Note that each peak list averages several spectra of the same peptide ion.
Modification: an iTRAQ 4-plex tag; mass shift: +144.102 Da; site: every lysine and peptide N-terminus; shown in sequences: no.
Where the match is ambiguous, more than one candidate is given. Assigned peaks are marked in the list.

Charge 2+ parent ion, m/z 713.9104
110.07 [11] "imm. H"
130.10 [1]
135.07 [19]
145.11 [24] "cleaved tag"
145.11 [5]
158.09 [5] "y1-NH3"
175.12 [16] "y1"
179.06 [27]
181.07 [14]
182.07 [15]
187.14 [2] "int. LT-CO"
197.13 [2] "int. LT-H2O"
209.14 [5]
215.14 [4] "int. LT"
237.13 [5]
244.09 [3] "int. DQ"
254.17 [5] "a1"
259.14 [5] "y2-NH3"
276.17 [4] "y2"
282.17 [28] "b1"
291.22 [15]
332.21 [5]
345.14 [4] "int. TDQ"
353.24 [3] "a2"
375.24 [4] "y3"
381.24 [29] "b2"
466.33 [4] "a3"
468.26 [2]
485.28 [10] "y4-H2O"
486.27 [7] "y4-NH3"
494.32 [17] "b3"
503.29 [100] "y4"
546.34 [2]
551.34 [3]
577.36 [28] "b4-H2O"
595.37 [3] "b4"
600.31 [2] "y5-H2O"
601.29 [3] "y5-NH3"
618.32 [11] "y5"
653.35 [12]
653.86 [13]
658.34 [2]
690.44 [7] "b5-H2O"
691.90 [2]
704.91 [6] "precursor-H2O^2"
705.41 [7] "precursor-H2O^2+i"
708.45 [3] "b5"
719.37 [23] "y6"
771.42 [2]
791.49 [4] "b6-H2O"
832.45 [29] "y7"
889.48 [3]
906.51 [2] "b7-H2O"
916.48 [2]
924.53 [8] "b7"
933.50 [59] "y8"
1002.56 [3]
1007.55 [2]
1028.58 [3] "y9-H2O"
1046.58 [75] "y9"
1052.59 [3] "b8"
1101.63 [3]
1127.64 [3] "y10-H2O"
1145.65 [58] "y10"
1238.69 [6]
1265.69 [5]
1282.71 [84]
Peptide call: HVLTLTDQVTR
Est. probability: 0.99
Monoisotopic mass: 1425.8062 Da; Share of listed intensity explained: 71%

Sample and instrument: The sample was prepared from Plasmodium falciparum. Ion dissociation was performed by HCD.